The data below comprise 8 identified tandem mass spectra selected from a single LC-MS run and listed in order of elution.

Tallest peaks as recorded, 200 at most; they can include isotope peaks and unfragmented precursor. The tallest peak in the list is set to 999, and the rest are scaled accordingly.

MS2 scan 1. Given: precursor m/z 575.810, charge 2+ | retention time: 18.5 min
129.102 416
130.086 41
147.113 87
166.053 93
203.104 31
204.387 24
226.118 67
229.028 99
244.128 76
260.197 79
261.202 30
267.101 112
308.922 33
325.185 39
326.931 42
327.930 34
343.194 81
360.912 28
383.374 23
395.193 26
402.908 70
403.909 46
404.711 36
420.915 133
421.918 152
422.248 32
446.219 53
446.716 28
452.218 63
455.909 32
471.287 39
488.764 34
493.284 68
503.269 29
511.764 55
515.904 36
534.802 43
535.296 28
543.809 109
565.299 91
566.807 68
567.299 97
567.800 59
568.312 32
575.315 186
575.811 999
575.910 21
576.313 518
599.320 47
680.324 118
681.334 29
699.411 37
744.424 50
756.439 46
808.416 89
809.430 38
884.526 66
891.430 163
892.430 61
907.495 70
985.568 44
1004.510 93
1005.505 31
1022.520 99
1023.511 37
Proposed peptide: KDVKDLGKTM[Oxidation]
Posterior probability: 99%
Peaks accounted for:
166.053 → y1
267.101 → y2
395.193 → y3
452.218 → y4
565.299 → y5
680.324 → y6
808.416 → y7
404.711 → y7++
907.495 → y8
1022.520 → y9
511.764 → y9++
244.128 → b2
343.194 → b3
471.287 → b4
699.411 → b6
756.439 → b7
884.526 → b8
985.568 → b9
493.284 → b9++
203.104 → y2-CH4SO
744.424 → y7-CH4SO
1004.510 → y9-H2O
226.118 → b2-H2O
325.185 → b3-H2O
568.312 → b5-H2O
543.809 → precursor-CH4SO++
566.807 → precursor-H2O++
567.299 → precursor-NH3++
575.811 → precursor++
567.800 → precursor-NH3++ 13C
576.313 → precursor++ 13C
1005.505 → y9-H2O 13C

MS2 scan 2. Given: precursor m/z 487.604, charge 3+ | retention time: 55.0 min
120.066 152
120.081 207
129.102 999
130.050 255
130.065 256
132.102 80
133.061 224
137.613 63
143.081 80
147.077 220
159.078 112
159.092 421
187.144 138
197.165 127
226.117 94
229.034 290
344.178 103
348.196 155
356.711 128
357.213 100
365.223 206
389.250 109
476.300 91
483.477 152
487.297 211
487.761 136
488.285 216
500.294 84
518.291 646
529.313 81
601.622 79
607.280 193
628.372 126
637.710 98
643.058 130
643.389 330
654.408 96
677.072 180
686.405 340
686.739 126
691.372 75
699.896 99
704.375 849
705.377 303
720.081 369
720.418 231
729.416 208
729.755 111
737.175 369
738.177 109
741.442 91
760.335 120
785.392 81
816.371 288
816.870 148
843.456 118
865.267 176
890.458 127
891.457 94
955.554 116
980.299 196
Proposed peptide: KKVSQWWERLT
Posterior probability: 99%
Peaks accounted for:
120.066 → y1
389.250 → y3
518.291 → y4
704.375 → y5
890.458 → y6
129.102 → b2++
344.178 → y5-NH3++
159.092 → imm. W
705.377 → y5 13C
891.457 → y6 13C

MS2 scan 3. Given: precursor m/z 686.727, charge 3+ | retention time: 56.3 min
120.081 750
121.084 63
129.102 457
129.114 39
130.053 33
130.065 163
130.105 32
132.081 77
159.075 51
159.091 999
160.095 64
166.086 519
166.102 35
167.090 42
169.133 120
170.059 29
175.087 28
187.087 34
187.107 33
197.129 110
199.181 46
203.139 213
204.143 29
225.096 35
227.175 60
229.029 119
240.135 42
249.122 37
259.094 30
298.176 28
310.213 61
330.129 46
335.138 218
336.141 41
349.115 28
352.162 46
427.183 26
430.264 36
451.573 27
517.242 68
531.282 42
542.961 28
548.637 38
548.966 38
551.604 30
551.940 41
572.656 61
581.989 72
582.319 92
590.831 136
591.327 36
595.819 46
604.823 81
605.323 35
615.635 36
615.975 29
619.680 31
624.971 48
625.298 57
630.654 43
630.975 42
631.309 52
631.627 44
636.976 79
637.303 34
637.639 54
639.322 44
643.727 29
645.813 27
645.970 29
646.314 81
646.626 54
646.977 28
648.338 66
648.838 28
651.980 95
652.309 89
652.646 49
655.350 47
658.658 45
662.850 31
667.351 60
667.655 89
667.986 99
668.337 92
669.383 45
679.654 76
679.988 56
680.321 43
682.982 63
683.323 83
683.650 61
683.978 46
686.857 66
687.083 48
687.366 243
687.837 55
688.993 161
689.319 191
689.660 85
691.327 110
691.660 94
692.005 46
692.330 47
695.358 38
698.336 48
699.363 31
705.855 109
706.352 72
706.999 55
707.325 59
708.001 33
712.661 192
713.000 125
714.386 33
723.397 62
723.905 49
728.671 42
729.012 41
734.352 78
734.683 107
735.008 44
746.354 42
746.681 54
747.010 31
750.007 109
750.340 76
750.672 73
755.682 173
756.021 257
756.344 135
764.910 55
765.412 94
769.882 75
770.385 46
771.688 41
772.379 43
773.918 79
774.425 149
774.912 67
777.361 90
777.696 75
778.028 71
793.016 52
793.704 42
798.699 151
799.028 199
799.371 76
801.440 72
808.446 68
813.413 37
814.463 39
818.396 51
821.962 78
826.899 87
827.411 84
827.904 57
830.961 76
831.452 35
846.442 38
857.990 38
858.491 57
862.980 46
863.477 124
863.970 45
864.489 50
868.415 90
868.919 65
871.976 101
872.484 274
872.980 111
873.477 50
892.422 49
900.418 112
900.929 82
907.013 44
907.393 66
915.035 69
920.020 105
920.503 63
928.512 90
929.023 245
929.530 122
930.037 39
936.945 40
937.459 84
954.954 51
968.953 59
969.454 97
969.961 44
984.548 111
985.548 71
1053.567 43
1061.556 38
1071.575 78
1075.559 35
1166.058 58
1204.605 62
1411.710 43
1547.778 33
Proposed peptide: KTTVKESATEEKLTPVLLA
Posterior probability: 90%
Peaks accounted for:
203.139 → y2
166.102 → b3++
430.264 → b4
774.425 → b7
1075.559 → b10
1204.605 → b11
723.397 → b13++
773.918 → b14++
871.976 → b16++
928.512 → b17++
669.383 → b6-H2O
714.386 → b13-H2O++
764.910 → b14-H2O++
765.412 → b14-NH3++
862.980 → b16-H2O++
863.477 → b16-NH3++
920.020 → b17-NH3++
204.143 → y2 13C
723.905 → b13++ 13C

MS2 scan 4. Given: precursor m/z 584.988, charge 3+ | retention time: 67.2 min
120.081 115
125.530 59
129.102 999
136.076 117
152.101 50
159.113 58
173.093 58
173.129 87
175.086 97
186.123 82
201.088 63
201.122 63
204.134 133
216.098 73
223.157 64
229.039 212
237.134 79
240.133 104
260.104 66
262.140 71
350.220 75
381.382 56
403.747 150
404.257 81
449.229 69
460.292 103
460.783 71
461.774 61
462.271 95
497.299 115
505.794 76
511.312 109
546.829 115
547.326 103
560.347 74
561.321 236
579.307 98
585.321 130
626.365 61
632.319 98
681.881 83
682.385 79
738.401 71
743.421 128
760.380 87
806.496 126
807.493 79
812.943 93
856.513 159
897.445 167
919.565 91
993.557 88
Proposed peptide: KGELTTLIHQLQEKD
Posterior probability: 99%
Peaks accounted for:
262.140 → y2
632.319 → y5
760.380 → y6
897.445 → y7
449.229 → y7++
812.943 → y14++
186.123 → b2
743.421 → b7
856.513 → b8
993.557 → b9
497.299 → b9++
561.321 → b10++
681.881 → b12++
579.307 → precursor-NH3+++
682.385 → b12++ 13C

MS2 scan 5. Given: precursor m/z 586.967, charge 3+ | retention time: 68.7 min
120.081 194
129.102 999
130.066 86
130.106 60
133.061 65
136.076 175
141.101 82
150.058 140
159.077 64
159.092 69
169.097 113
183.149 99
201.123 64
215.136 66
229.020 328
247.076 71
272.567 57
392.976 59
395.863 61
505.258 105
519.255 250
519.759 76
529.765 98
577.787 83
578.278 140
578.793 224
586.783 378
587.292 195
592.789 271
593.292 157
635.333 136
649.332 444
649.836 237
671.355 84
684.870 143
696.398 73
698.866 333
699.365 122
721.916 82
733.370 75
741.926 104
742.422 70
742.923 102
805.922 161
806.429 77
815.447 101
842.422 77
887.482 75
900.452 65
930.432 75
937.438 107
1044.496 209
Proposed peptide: KYREWHHFLVVNM
Posterior probability: 99%
Peaks accounted for:
150.058 → y1
900.452 → b6
519.255 → b7++
592.789 → b8++
649.332 → b9++
698.866 → b10++
247.076 → y2-NH3
842.422 → y7-NH3
120.081 → imm. F
136.076 → imm. Y
159.092 → imm. W
519.759 → b7++ 13C
593.292 → b8++ 13C
649.836 → b9++ 13C
699.365 → b10++ 13C

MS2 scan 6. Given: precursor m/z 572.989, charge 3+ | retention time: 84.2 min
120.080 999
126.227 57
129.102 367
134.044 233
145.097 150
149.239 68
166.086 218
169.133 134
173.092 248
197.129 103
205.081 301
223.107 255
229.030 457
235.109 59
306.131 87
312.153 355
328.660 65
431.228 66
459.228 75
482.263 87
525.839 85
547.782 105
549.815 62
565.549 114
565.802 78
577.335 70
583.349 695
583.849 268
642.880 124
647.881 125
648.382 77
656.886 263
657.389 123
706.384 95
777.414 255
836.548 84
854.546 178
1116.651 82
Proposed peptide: KNGVKITLPVDFVTAD
Posterior probability: 90%
Peaks accounted for:
134.044 → y1
205.081 → y2
306.131 → y3
854.546 → b8
525.839 → b10++
583.349 → b11++
656.886 → b12++
836.548 → b8-H2O
647.881 → b12-H2O++
145.097 → internal-TA-CO
169.133 → internal-PV-CO
173.092 → internal-TA
197.129 → internal-PV
312.153 → internal-PVD
459.228 → internal-PVDF
120.080 → imm. F
583.849 → b11++ 13C
648.382 → b12-H2O++ 13C
657.389 → b12++ 13C

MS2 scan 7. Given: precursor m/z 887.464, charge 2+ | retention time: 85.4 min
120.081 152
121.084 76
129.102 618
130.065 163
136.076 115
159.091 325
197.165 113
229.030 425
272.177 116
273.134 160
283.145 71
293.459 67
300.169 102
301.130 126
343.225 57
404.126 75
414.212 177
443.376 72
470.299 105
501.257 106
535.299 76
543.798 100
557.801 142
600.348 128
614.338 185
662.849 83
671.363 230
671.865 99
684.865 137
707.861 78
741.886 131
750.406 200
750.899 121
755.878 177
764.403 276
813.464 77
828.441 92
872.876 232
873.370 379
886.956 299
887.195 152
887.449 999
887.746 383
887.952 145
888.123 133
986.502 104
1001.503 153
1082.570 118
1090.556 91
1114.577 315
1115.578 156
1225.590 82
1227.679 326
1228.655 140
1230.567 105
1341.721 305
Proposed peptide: KILDKC[Carbamidomethyl]NEIINWLD
Posterior probability: 90%
Peaks accounted for:
470.299 → b4
1001.503 → b8
501.257 → b8++
1114.577 → b9
557.801 → b9++
1227.679 → b10
614.338 → b10++
1341.721 → b11
671.363 → b11++
764.403 → b12++
662.849 → b11-NH3++
755.878 → b12-NH3++
404.126 → internal-C[Carbamidomethyl]NE
414.212 → internal-INW
159.091 → imm. W
671.865 → b11++ 13C
1115.578 → b9 13C

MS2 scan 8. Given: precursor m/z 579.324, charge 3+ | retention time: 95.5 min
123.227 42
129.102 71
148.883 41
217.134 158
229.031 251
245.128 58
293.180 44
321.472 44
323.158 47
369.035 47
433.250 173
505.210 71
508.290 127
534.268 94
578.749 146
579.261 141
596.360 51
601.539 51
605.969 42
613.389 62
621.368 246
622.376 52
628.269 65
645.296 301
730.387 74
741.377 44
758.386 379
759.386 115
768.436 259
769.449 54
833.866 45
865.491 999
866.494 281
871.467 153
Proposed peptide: KEVC[Carbamidomethyl]QLLPFLVRYA
Posterior probability: 90%
Peaks accounted for:
508.290 → y4
621.368 → y5
768.436 → y6
865.491 → y7
433.250 → y7++
645.296 → b5
323.158 → b5++
758.386 → b6
871.467 → b7
628.269 → b5-NH3
730.387 → a6
217.134 → internal-PF-CO
245.128 → internal-PF
622.376 → y5 13C
759.386 → b6 13C
866.494 → y7 13C

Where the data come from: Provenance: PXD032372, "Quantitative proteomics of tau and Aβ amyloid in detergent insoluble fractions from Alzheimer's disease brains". The specimen is from Homo sapiens. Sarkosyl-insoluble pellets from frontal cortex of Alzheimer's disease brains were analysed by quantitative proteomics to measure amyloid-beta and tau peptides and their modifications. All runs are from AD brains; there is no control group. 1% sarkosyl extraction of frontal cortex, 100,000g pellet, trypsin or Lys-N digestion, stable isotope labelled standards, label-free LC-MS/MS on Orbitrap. Sample conditions: material: frontal cortex; clinical group: Alzheimer's disease. Digestion enzyme: Lys-N. Instrument: Orbitrap Eclipse; fragmentation: HCD.